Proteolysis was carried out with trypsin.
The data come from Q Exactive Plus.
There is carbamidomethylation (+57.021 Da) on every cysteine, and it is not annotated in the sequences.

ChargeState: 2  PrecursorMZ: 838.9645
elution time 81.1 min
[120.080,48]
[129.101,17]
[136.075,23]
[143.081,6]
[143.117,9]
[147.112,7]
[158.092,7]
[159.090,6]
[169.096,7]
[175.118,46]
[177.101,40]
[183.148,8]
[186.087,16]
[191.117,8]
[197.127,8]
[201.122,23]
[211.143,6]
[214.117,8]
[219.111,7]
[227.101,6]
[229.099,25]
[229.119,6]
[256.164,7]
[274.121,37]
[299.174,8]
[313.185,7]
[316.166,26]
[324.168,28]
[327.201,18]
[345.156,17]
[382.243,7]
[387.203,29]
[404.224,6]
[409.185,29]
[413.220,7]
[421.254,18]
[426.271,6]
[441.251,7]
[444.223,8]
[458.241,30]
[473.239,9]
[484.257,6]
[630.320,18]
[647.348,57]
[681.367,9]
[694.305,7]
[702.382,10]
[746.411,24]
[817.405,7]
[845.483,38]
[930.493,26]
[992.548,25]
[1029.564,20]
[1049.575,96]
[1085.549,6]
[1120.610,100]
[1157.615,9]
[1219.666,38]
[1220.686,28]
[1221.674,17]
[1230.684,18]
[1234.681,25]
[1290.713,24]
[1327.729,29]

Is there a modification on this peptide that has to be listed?
Nope.

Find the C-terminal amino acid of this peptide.
R, that is, arginine.

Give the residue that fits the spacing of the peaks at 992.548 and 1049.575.
The separation is 57.027, consistent with glycine (G) at residue mass 57.021.

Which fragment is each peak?
* 175.118 = y1
* 421.254 = y3
* 647.348 = y5
* 746.411 = y6
* 845.483 = y7
* 992.548 = y8
* 1049.575 = y9
* 1120.610 = y10
* 1219.666 = y11
* 1290.713 = y12
* 143.081 = b2
* 274.121 = b3
* 387.203 = b4
* 458.241 = b5
* 158.092 = y1-NH3
* 404.224 = y3-NH3
* 630.320 = y5-NH3
* 197.127 = internal VP
* 227.101 = internal PE
* 316.166 = internal AML
* 473.239 = internal VPEF
* 120.080 = imm F

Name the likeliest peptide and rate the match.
{"AAMLAVAGFVVPEFVR": "99%"}

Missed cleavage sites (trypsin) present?
The peptide contains none.

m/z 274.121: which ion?
The peak at m/z 274.121 is b3: the first 3 residues (AAM), charge 1+.